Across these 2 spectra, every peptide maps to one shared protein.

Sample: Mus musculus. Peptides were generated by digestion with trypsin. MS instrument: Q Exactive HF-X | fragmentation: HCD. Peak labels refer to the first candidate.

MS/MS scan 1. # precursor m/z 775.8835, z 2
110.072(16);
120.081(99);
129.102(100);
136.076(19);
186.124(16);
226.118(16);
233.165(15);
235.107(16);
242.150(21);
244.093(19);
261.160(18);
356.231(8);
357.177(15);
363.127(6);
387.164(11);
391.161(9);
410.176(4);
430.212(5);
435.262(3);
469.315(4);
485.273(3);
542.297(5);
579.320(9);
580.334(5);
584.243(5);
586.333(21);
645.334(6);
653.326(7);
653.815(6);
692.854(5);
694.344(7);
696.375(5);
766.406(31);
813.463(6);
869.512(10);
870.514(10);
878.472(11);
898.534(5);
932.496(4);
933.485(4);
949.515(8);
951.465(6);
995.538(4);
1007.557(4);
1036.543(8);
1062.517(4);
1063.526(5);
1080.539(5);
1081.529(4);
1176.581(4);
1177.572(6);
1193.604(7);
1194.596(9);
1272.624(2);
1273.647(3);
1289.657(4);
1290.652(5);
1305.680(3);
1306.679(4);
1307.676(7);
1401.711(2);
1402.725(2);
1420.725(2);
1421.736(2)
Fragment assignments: Imm-F 120.081, Imm-Y 136.076, b3 387.164, y7 878.472, y4 579.320, y9 1036.543, y8 949.515, y5 694.344, b5-H2O 584.243, y8-NH3 932.496, y12-H2O 1421.736
Assignment: (-17.03)-QFQQSALADYIQR 99%

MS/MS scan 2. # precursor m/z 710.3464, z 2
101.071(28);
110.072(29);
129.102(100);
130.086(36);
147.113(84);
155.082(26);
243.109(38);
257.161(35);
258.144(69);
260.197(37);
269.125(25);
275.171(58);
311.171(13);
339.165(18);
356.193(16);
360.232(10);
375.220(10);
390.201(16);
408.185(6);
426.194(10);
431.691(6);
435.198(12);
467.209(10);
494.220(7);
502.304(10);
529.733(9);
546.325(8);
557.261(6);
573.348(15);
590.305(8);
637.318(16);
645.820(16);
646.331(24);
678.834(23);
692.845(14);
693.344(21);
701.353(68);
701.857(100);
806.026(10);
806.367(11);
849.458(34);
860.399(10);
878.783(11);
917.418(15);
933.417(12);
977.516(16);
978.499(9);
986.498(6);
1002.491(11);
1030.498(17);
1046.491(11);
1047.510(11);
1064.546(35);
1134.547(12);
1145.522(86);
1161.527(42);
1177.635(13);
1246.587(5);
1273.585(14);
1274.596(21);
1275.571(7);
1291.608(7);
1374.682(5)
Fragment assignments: y1-H2O 129.102, prec-H2O^2+ isotope 701.857, b10 1145.522, y1 147.113, y2-NH3 258.144, prec-H2O^2+ 701.353, y2 275.171, y1-NH3 130.086, y2-H2O 257.161, Imm-Q 101.071, b2-NH3 269.125, b11 isotope 1274.596, b9 1030.498, y11-NH3^2+ 637.318, y11^2+ 645.820, y3 390.201, b8 917.418, b11 1273.585, y8-NH3 933.417, y10 1134.547, y5 590.305, b5 557.261
Assignment: ERPSSWSSLDQK 99%
Probably mixed in: QNLSQFEAQARK, 2+, precursor 710.37. Ions: b2 243.109, b3 356.193, y5 573.348, y7 849.458, y8 977.516, b9 1046.491, y9 1064.546, y10 1177.635

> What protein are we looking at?
Protein Shroom3 (Shroom3, Q9QXN0).